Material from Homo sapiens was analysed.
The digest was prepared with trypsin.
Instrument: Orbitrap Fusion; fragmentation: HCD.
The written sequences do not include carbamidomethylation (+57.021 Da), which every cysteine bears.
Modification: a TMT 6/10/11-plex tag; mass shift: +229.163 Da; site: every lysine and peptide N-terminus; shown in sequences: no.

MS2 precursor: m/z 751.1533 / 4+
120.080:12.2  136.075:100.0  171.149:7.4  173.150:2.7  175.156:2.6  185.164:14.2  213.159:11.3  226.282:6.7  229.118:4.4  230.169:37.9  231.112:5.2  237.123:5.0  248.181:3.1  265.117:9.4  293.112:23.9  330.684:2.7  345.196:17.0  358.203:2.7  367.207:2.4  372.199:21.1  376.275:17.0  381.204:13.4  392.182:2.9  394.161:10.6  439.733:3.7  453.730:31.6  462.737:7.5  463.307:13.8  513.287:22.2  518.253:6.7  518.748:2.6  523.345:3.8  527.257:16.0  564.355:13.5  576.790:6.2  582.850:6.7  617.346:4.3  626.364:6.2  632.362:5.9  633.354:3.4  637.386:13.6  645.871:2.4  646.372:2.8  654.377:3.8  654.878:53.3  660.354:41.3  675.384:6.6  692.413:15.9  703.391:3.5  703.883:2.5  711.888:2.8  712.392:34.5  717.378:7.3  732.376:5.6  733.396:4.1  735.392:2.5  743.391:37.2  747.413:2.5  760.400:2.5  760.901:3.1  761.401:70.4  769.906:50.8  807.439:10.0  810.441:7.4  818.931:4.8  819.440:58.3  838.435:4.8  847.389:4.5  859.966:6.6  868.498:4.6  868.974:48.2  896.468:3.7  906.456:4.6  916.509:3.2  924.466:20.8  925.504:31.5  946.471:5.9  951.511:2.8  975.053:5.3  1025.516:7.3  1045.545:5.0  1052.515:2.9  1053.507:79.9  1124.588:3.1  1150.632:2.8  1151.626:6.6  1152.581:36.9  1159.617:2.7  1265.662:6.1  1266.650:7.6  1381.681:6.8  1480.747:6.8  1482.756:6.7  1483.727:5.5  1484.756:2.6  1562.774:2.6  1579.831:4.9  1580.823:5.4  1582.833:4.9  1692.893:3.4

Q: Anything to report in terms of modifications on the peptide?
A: No modifications to list.

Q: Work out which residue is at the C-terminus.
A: Lysine (K)

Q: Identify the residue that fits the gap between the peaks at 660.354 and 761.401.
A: The separation is 101.047, consistent with threonine (T) at residue mass 101.048.

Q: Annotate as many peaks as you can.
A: imm F = 120.080; imm Y = 136.075; internal-VI-CO = 185.164; internal-VI = 213.159; internal-EV = 229.118; whole tag = 230.169; internal-TY-CO = 237.123; internal-TY = 265.117; internal-YE = 293.112; b1+ = 345.196; y1+ = 376.275; internal-YEV = 392.182; internal-TYE = 394.161; y2+ = 463.307; b3+ = 513.287; y3+ = 564.355; y6++ = 582.850; y13+++ = 617.346; y7++ = 626.364; a4+ = 632.362; y8-H2O++ = 645.871; y8-NH3++ = 646.372; y8++ = 654.878; b4+ = 660.354; y4-NH3+ = 675.384; y4+ = 692.413; y9-H2O++ = 703.391; y9-NH3++ = 703.883; y9++ = 712.392; b5-H2O+ = 743.391; y10-H2O++ = 760.901; b5+ = 761.401; y10++ = 769.906; y5+ = 807.439; y11-H2O++ = 810.441; y11++ = 819.440; y12-H2O++ = 859.966; y12++ = 868.974; a6+ = 896.468; b6-H2O+ = 906.456; y13-H2O++ = 916.509; b6+ = 924.466; y14++ = 975.053; a7+ = 1025.516; b7+ = 1053.507; b8+ = 1152.581; b9+ = 1265.662

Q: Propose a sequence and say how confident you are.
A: DPAFTYEVIVVDDGSKDQTSK (0.99)

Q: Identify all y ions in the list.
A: y1, y2, y3, y4, y5, y6, y7, y8, y9, y10, y11, y12, y13 and y14.

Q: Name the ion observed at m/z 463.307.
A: m/z 463.307 is y2+: the last 2 residues (SK), charge 1+.

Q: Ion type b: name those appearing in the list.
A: b1, b3, b4, b5, b6, b7, b8 and b9.

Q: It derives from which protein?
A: Dolichyl-phosphate beta-glucosyltransferase (ALG5, Q9Y673), residues 98 to 118.